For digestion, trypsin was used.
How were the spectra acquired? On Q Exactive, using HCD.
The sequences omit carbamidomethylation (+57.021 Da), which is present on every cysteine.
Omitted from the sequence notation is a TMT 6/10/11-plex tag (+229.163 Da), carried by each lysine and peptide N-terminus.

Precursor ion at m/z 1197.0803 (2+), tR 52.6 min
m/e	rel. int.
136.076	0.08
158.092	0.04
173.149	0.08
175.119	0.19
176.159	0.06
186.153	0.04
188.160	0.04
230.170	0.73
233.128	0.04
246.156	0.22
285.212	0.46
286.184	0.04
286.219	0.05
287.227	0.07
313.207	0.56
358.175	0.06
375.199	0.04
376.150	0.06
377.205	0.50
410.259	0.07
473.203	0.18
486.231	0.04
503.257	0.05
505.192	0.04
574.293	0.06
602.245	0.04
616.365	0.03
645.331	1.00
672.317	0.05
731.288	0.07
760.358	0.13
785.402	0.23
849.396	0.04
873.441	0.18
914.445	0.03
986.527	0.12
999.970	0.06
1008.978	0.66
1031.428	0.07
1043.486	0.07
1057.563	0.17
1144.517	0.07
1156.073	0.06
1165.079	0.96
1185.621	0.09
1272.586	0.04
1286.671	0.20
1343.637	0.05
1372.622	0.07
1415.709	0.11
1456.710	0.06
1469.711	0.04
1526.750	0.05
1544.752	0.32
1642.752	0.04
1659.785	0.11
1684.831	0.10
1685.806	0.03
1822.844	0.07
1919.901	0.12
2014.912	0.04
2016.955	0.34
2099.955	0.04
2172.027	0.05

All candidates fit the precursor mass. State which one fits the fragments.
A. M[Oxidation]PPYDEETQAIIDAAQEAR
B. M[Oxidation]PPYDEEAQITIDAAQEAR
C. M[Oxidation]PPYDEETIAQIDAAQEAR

Chosen: A (M[Oxidation]PPYDEETQAIIDAAQEAR). Matching b and y ions: 21 for A, 18 for B and 19 for C.

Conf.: almost certain
What each peak is: 136.076 -> imm. Y | 158.092 -> y1-NH3 | 175.119 -> y1 | 230.170 -> whole tag | 246.156 -> y2 | 358.175 -> y3-NH3 | 375.199 -> y3 | 376.150 -> PYD internal | 377.205 -> b1 | 410.259 -> b2-CH4SO | 473.203 -> PPYD internal | 486.231 -> y4-NH3 | 503.257 -> y4 | 505.192 -> PYDE internal | 574.293 -> y5 | 602.245 -> PPYDE internal | 645.331 -> y6 | 731.288 -> PPYDEE internal | 760.358 -> y7 | 785.402 -> b5-CH4SO | 849.396 -> b5 | 873.441 -> y8 | 914.445 -> b6-CH4SO | 986.527 -> y9 | 999.970 -> y18-H2O(2+) | 1008.978 -> y18(2+) | 1043.486 -> b7-CH4SO | 1057.563 -> y10 | 1165.079 -> prec-CH4SO(2+) | 1185.621 -> y11 | 1272.586 -> b9-CH4SO | 1286.671 -> y12 | 1343.637 -> b10-CH4SO | 1415.709 -> y13 | 1456.710 -> b11-CH4SO | 1526.750 -> y14-H2O | 1544.752 -> y14 | 1642.752 -> y15-NH3 | 1659.785 -> y15 | 1684.831 -> b13-CH4SO | 1822.844 -> y16 | 1919.901 -> y17 | 2016.955 -> y18